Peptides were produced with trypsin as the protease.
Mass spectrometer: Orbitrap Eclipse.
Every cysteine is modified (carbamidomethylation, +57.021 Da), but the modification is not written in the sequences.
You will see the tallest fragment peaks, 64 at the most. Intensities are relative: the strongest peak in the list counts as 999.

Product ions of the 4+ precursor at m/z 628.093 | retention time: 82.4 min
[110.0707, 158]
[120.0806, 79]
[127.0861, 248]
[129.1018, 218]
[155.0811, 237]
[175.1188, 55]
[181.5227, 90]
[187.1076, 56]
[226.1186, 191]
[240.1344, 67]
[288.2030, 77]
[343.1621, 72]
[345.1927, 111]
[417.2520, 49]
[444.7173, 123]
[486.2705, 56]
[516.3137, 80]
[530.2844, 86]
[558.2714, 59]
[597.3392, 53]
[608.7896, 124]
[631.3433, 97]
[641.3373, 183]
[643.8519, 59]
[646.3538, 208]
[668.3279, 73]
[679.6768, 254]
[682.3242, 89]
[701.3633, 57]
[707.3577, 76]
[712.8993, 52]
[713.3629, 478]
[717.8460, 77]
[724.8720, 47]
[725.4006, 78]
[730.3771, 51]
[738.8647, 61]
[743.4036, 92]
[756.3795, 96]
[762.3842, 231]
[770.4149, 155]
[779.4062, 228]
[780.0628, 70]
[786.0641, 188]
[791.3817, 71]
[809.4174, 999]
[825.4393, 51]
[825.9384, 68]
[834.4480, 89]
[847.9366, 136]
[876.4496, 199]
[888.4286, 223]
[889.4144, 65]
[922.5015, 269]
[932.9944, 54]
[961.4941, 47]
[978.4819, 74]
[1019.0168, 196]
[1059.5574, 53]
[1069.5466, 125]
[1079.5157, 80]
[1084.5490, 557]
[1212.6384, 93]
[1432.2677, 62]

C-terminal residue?
The residue is arginine (R).

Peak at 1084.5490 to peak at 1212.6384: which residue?
Gap: 128.0894 | Match: lysine (K) | Residue mass: 128.0950

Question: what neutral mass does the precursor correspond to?
Neutral mass: 2508.343 Da; formula: (m/z − 1.00728) × 4.

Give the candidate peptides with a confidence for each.
EKPFLQVQDVIKPVPCDVEIR, 99%

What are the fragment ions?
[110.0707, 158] [none]
[120.0806, 79] [imm(F)]
[127.0861, 248] [none]
[129.1018, 218] [none]
[155.0811, 237] [none]
[175.1188, 55] [y1]
[181.5227, 90] [none]
[187.1076, 56] [none]
[226.1186, 191] [none]
[240.1344, 67] [b2-H2O]
[288.2030, 77] [y2]
[343.1621, 72] [int(VQD)]
[345.1927, 111] [none]
[417.2520, 49] [y3]
[444.7173, 123] [y7++]
[486.2705, 56] [int(PFLQ)]
[516.3137, 80] [y4]
[530.2844, 86] [none]
[558.2714, 59] [none]
[597.3392, 53] [b5-H2O]
[608.7896, 124] [none]
[631.3433, 97] [y5]
[641.3373, 183] [none]
[643.8519, 59] [none]
[646.3538, 208] [none]
[668.3279, 73] [none]
[679.6768, 254] [none]
[682.3242, 89] [none]
[701.3633, 57] [none]
[707.3577, 76] [none]
[712.8993, 52] [y12++]
[713.3629, 478] [none]
[717.8460, 77] [none]
[724.8720, 47] [none]
[725.4006, 78] [b6-H2O]
[730.3771, 51] [none]
[738.8647, 61] [none]
[743.4036, 92] [b6]
[756.3795, 96] [none]
[762.3842, 231] [none]
[770.4149, 155] [y13++]
[779.4062, 228] [none]
[780.0628, 70] [none]
[786.0641, 188] [none]
[791.3817, 71] [y6]
[809.4174, 999] [none]
[825.4393, 51] [b7-NH3]
[825.9384, 68] [y14-NH3++]
[834.4480, 89] [y14++]
[847.9366, 136] [none]
[876.4496, 199] [none]
[888.4286, 223] [y7]
[889.4144, 65] [none]
[922.5015, 269] [none]
[932.9944, 54] [none]
[961.4941, 47] [none]
[978.4819, 74] [none]
[1019.0168, 196] [none]
[1059.5574, 53] [none]
[1069.5466, 125] [none]
[1079.5157, 80] [none]
[1084.5490, 557] [y9]
[1212.6384, 93] [y10]
[1432.2677, 62] [none]

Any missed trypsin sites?
Count: 0.

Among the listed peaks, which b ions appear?
b6.